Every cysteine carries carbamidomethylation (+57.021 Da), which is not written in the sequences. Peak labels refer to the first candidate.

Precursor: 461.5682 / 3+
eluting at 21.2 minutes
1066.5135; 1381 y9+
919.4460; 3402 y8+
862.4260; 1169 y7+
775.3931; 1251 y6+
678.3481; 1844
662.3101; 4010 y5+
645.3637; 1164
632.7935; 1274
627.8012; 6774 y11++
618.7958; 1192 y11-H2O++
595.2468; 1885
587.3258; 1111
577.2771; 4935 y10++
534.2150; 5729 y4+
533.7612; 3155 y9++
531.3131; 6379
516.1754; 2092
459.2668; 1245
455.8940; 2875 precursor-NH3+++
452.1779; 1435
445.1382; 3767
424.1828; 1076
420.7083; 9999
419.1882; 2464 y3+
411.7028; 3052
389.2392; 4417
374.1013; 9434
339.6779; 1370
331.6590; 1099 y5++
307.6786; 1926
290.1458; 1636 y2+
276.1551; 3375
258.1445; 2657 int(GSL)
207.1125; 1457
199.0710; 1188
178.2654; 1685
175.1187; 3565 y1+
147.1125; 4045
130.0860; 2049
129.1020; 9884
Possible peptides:
1. KTSFGSLKDEDR (very strong, 99%)
Mods: none
Error: -0.7 ppm
Cleavages seen: 11 of 11
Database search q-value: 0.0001
Protein: NADH dehydrogenase [ubiquinone] flavoprotein 1, mitochondrial (NDUFV1, A0A8I5NKF9)
Measured neutral mass: 1381.683 Da
Residues whose order the peaks leave open: none

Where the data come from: Sample details: organism: Papio (baboon). Digestion protease: trypsin. Spectra were acquired by HCD fragmentation; the instrument was Orbitrap Fusion Lumos.